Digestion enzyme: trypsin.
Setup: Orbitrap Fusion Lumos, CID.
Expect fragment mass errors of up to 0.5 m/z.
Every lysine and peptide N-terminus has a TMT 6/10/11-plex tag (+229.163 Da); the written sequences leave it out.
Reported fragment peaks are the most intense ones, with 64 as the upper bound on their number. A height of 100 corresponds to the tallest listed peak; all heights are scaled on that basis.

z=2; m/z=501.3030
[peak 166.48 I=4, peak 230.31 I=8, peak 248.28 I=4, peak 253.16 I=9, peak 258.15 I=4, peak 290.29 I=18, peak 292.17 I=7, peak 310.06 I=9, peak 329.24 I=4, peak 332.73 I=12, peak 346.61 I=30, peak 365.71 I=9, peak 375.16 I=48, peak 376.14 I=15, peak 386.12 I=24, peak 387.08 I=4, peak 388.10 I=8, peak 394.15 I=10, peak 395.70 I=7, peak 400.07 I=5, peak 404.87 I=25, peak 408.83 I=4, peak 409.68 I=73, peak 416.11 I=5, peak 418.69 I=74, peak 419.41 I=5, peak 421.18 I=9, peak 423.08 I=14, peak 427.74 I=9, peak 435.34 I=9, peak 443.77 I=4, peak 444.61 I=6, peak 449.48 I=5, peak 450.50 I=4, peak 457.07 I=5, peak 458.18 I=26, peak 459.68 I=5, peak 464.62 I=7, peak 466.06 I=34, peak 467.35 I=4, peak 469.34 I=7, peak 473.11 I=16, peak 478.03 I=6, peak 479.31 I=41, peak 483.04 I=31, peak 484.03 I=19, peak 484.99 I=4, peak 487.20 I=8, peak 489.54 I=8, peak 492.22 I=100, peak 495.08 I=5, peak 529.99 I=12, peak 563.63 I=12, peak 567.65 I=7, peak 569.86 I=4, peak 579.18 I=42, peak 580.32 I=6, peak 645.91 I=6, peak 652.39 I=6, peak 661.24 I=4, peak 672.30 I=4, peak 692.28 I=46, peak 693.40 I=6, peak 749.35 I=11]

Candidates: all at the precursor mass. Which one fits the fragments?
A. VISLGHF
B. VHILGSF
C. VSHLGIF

B (VHILGSF).

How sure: 0.98
Peaks accounted for: y2 (253.16), y3 (310.06), b1 (329.24), b4 2+ (346.61), b5 2+ (375.16), b6 2+ (418.69), y4 (423.08), b2 (466.06), p-H2O 2+ (492.22), b3 (579.18), b3 iso1 (580.32), b4 (692.28), b4 iso1 (693.40), b5 (749.35)